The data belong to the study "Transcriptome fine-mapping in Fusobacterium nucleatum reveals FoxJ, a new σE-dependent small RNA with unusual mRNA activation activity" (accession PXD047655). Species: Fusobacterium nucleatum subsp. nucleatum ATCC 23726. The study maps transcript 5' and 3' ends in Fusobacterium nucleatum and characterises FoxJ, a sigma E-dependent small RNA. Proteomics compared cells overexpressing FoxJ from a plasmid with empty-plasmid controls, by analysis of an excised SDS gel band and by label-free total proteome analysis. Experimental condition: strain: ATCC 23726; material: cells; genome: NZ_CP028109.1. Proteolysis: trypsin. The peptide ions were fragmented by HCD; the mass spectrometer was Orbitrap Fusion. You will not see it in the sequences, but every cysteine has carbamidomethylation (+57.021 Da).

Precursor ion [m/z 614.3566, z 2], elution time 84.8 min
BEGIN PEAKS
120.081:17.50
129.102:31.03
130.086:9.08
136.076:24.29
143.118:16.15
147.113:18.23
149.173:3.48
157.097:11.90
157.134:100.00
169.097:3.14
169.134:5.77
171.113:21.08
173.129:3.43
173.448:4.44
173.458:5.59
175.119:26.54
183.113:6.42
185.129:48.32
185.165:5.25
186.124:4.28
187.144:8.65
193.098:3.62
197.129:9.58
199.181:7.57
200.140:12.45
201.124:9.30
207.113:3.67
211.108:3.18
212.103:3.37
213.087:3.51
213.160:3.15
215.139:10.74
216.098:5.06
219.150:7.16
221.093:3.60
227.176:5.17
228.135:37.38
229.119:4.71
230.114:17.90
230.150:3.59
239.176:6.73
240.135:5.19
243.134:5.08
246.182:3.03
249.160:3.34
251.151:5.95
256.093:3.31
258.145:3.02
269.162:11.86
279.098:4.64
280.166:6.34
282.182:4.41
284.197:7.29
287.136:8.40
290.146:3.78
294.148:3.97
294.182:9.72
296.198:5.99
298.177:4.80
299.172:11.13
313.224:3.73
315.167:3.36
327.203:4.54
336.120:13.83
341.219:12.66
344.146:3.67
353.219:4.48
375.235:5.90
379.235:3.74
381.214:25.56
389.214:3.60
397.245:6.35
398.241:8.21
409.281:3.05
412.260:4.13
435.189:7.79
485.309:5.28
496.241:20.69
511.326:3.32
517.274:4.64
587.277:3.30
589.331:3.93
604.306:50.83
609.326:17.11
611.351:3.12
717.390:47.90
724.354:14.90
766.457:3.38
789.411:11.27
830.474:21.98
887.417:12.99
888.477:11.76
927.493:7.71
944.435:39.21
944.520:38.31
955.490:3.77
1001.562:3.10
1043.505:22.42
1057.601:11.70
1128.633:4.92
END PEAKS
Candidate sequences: {"VAINLISQVDR": "very strong, 99%"}
Modified residues: none; Chemical formula: C53H94N16O17; Monoisotopic mass: 1226.6983 Da; Matched intensity: 29%; Bond coverage: 10 of 10; Organism: Fusobacterium nucleatum; Precursor neutral mass: 1226.699 Da
Interpreted peaks:
a2 143.118
b2 171.113
y1 175.119
b3 284.197
y2 290.146
AIN internal 299.172
SQV internal 315.167
b4-NH3 381.214
y3 389.214
b4 398.241
AINL internal 412.260
b5 511.326
y4 517.274
y5-NH3 587.277
y5 604.306
y6 717.390
y7 830.474
y8-NH3 927.493
y8 944.520
y9 1057.601
y10 1128.633
Likely co-fragmented peptide: AIVGYDIDSFK, 2+, precursor 614.32. Ions: y1 147.113, b2 185.129, y2 294.182, b4 341.219, y4 496.241, y5 609.326, y6 724.354, y7 887.417, y8 944.435, y9 1043.505